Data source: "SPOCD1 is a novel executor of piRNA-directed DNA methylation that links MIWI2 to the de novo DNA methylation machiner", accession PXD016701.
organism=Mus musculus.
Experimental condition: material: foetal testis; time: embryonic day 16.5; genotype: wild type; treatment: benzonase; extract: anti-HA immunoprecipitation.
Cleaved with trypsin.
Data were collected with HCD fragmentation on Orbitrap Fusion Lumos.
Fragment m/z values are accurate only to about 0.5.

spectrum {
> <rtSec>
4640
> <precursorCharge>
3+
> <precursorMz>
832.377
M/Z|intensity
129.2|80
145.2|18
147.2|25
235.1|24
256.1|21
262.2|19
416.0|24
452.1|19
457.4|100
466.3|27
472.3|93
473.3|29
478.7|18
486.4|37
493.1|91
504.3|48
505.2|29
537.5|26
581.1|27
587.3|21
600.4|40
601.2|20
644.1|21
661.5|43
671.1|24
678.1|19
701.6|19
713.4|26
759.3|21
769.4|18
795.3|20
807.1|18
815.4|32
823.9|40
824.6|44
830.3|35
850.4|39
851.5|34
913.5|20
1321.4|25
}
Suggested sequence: DFKLPASATAATPTERC(+57.02)PEC(+57.02)EGS (good, 90%)
Modified residues: carbamidomethylation on C17 and carbamidomethylation on C20; Molecular formula: C103H163N29O39S2; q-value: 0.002; Protein: Zinc finger protein 771 (Znf771, Q8BJ90); Residues: 295-317; Protein's organism: Mus musculus; Order not fixed by the main ion series: D1-L4, P5-S7, P13-C17, C20-S23
Peak identities:
y2-H2O	145.2
a2	235.1
b8++	416.0
y4	452.1
b9++	466.3
b4	504.3
b11++	537.5
y5	581.1
y11++	661.5
y6	678.1
b7	759.3
b8	830.3
b9-H2O	913.5
y11	1321.4